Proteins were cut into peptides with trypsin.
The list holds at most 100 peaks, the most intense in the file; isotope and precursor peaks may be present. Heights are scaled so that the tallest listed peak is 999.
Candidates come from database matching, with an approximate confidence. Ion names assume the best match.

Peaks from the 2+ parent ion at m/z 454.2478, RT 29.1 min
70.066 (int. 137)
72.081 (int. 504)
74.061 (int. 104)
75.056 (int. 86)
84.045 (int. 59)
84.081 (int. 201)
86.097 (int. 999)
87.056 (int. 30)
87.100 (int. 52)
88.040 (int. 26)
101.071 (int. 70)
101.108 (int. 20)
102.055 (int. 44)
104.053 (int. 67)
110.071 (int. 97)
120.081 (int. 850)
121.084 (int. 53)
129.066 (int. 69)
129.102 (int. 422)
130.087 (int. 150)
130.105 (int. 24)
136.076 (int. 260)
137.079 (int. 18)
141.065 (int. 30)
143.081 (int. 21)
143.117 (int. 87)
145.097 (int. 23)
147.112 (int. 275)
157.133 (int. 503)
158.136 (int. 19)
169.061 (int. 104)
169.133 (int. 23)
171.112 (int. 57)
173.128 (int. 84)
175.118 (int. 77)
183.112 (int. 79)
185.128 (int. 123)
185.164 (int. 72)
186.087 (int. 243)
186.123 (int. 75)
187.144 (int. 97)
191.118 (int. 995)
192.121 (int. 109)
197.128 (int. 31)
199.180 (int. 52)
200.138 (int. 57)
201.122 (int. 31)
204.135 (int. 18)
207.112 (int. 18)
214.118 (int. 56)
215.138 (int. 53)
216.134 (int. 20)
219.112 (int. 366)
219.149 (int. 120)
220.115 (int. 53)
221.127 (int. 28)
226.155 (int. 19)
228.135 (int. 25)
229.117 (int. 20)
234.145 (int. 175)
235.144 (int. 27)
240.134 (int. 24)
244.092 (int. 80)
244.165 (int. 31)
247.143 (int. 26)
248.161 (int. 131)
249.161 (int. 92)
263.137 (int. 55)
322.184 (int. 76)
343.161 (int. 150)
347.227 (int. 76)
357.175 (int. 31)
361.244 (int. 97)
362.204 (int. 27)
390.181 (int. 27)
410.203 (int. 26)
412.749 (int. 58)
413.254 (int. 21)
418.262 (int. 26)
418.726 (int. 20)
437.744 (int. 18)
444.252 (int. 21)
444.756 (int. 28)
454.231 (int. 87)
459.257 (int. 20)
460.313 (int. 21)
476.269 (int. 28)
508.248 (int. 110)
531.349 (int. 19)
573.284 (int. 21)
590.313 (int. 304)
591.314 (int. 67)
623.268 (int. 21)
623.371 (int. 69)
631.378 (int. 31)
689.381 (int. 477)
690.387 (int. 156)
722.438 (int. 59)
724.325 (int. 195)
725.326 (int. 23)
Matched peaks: y1 +K = 147.112, y2 +S = 234.145, y3 +I = 347.227, y4 +E = 476.269, y5 +N = 590.313, y6 +V = 689.381, y7²⁺ +F = 418.726, b2 +AF = 219.112, y1-H2O = 129.102, y1-NH3 = 130.087, y2-H2O = 216.134, y5-NH3 = 573.284, a2 = 191.118, int IS-CO = 173.128, int IS-H2O = 183.112, int VN-CO = 186.123, int IS = 201.122, int VN = 214.118, int FV-CO = 219.149, int NE = 244.092, int FV = 247.143, int VNE = 343.161, int NEI = 357.175, imm V = 72.081, imm E-H2O = 84.045, imm K-NH3 = 84.081, imm L/I = 86.097, imm N = 87.056, imm K = 101.108, imm E = 102.055, imm F = 120.081, imm L/I 13C = 87.100, imm F 13C = 121.084, y1-H2O 13C = 130.105, a2 13C = 192.121, b2 13C = 220.115, y5 13C = 591.314, y6 13C = 690.387
Assignment: AFVNEISK (0.99)
Modifications: none
Elemental formula: C41H66N10O13
Theoretical neutral mass: 906.4811 Da
Intensity explained: 64%
Stretches of unproven order: none